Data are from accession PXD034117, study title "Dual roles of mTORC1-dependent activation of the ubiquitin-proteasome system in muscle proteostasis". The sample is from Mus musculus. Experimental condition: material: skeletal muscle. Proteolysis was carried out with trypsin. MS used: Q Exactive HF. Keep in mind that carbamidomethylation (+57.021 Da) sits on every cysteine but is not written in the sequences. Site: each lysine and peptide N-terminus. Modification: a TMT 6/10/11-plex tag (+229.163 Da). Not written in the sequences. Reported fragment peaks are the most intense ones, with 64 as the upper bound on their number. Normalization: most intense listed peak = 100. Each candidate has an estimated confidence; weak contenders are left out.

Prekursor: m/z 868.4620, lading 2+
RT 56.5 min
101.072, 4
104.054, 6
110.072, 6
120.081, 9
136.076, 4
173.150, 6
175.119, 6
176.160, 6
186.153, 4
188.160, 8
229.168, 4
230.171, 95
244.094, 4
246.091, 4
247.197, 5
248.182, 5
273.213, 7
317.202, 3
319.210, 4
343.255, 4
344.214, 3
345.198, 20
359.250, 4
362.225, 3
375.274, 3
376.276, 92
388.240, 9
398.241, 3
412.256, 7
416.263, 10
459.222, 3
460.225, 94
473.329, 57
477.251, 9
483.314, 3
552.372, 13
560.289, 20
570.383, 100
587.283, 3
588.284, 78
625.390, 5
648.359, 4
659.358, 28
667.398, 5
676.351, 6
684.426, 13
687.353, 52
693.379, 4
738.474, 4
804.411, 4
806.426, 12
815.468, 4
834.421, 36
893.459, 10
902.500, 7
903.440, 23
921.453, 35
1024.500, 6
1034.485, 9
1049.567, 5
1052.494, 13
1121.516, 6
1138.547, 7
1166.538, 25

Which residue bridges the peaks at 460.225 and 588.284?
Between the peaks lies a gap of 128.059, matching glutamine (Q), for which the residue mass is 128.059.

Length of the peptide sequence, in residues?
Residue count: 11.

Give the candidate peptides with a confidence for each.
DDQVFSMNPPK
Estimated confidence: 0.99
Alternatives: n/a

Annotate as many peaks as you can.
y1 = 376.28, y2 = 473.33, y3 = 570.38, y4 = 684.43, y5 = 815.47, y6 = 902.50, y7 = 1049.57, b1 = 345.20, b2 = 460.23, b3 = 588.28, b4 = 687.35, b5 = 834.42, b6 = 921.45, b7 = 1052.49, b8 = 1166.54, y1-NH3 = 359.25, y3-H2O = 552.37, y4-NH3 = 667.40, b6-H2O = 903.44, b7-H2O = 1034.49, a1 = 317.20, a3 = 560.29, a4 = 659.36, a5 = 806.43, a6 = 893.46, a7 = 1024.50, a8 = 1138.55, int. DQ = 244.09, int. MN = 246.09, immonium Q = 101.07, immonium M = 104.05, immonium F = 120.08, intact tag = 230.17

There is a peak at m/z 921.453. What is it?
m/z: 921.453 | Ion: b6 | Description: the first 6 residues (DDQVFS), charge 1+

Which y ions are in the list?
y1, y2, y3, y4, y5, y6 and y7.

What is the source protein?
Myosin-4 (Myh4, Q5SX39), residues 74 to 84.